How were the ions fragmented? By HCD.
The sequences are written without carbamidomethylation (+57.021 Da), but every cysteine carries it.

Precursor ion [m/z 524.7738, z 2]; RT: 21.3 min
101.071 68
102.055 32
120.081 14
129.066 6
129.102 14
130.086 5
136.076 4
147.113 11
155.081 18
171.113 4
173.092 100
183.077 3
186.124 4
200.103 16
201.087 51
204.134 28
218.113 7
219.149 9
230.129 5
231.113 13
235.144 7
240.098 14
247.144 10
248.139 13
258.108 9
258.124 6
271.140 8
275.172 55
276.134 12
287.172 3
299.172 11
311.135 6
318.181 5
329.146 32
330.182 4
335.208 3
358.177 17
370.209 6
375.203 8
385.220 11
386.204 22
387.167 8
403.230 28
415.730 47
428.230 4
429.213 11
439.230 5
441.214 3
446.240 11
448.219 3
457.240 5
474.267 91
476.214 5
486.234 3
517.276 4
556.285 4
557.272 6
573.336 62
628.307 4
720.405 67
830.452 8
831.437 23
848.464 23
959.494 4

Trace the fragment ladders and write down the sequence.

The neutral mass calculated from the precursor m/z 524.7738 and charge 2+ is 1047.533 Da.

The y series is read from the C-terminus and starts from water plus a proton (19.018):
y1 147.113: +128.095 = K
y2 204.134: +57.021 = G
y3 275.172: +71.038 = A
y4 403.230: +128.058 = Q
y5 474.267: +71.037 = A
y6 573.336: +99.069 = V
y7 720.405: +147.069 = F
y8 848.464: +128.059 = Q
MH+ - last y ion: 200.08 = a gap that may be A + E (this step gives no order)

b ions: N-terminus first, starting mass one proton (1.007):
b2 201.087: +200.080 = a gap that may be A + E (this step gives no order)
b3 329.146: +128.059 = Q
b4 476.214: +147.068 = F

These steps get as far as (200.080 Da)QFVAQAGK, leaving the gaps open.

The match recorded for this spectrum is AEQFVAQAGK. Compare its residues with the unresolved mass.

200.080: AE, 200.080 by calculation
Total: 1047.535 Da calculated, 1047.533 Da from the precursor.

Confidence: 99%
Matched peaks:
mz,ion
101.071,immonium Q
102.055,immonium E
120.081,immonium F
129.066,internal AG
129.102,y1-H2O
130.086,y1-NH3
147.113,y1
171.113,internal VA
173.092,a2
183.077,b2-H2O
186.124,y2-H2O
200.103,internal AQ
201.087,b2
204.134,y2
219.149,internal FV-CO
240.098,internal EQ-H2O
247.144,internal FV
248.139,internal QF-CO
258.108,internal EQ
271.140,internal AQA
275.172,y3
276.134,internal QF
287.172,y6 2+
299.172,internal VAQ
311.135,b3-H2O
318.181,internal FVA
329.146,b3
370.209,internal VAQA
375.203,internal QFV
385.220,y4-H2O
386.204,y4-NH3
403.230,y4
446.240,internal QFVA
448.219,a4
457.240,y5-NH3
474.267,y5
476.214,b4
557.272,b5-H2O
573.336,y6
628.307,b6-H2O
720.405,y7
831.437,y8-NH3
848.464,y8
959.494,y9-H2O